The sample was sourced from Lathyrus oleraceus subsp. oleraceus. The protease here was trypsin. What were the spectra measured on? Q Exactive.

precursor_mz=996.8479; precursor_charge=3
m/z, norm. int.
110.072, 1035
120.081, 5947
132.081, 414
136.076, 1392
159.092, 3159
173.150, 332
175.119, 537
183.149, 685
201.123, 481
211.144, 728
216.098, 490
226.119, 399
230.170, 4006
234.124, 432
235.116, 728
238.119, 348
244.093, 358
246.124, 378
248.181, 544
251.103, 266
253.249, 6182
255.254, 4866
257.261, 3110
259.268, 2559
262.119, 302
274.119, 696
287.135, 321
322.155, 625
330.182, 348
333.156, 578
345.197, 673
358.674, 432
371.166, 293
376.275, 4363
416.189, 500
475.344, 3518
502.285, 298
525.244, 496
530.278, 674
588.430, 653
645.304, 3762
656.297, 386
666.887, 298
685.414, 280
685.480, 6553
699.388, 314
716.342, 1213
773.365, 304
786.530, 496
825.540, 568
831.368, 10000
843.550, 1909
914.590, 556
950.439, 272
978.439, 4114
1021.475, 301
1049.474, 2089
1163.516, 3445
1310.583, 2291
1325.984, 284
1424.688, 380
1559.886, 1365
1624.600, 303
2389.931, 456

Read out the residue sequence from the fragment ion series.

The precursor sits at m/z 996.8479 with charge 3+, so the neutral mass is 2987.522 Da.

y ladder from the C-terminus, baseline water + proton = 19.018:
y1 376.275: +357.257 = K(+229.16)
y2 475.344: +99.069 = V
y3 588.430: +113.086 = L/I
y4 685.480: +97.050 = P
y5 786.530: +101.050 = T
y6 843.550: +57.020 = G
y7 914.590: +71.040 = A
Gap between the last y ion and the whole peptide (MH+): 2073.94 = residues not identified by this step

Reading from the N-terminal end, the b series starts at a proton (1.007):
b1 345.197: +344.190 = D with the terminal +229.16
b3 530.278: +185.081 = a gap, perhaps A + N, or G + Q
b4 645.304: +115.026 = D
b5 716.342: +71.038 = A
b6 831.368: +115.026 = D
b7 978.439: +147.071 = F
b8 1049.474: +71.035 = A
b9 1163.516: +114.042 = N
b10 1310.583: +147.067 = F

Between the cleavages of b 1310.583 and y 914.590, by the precursor mass: 764.36 = residues not identified by this step

These steps get as far as (+229.16)-D[185.081]DADFANF[764.36]AGTPLVK(+229.16), leaving the gaps open. L stands for leucine or isoleucine, which have the same mass.

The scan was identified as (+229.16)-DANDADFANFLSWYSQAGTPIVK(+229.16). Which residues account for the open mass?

AN weighs 185.080, for the gap of 185.081.
LSWYSQ weighs 764.349, for the gap of 764.36.
Whole peptide: calculated 2987.507 Da, measured 2987.522.

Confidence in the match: 0.99
Fragment matches: y1 at 376.275, y2 at 475.344, y3 at 588.430, y4 at 685.480, y5 at 786.530, y6 at 843.550, y7 at 914.590, b1 at 345.197, b3 at 530.278, b4 at 645.304, b5 at 716.342, b6 at 831.368, b7 at 978.439, b8 at 1049.474, b9 at 1163.516, b10 at 1310.583, y6-H2O at 825.540, a3 at 502.285, a7 at 950.439, a8 at 1021.475, internal PI-CO at 183.149, internal LS at 201.123, internal PI at 211.144, internal SQ at 216.098, internal NF-CO at 234.124, internal SW-CO at 246.124, internal YS at 251.103, internal NF at 262.119, internal SW at 274.119, internal SQA at 287.135, internal FAN at 333.156, immonium F at 120.081, immonium Y at 136.076, immonium W at 159.092, cleaved tag at 230.170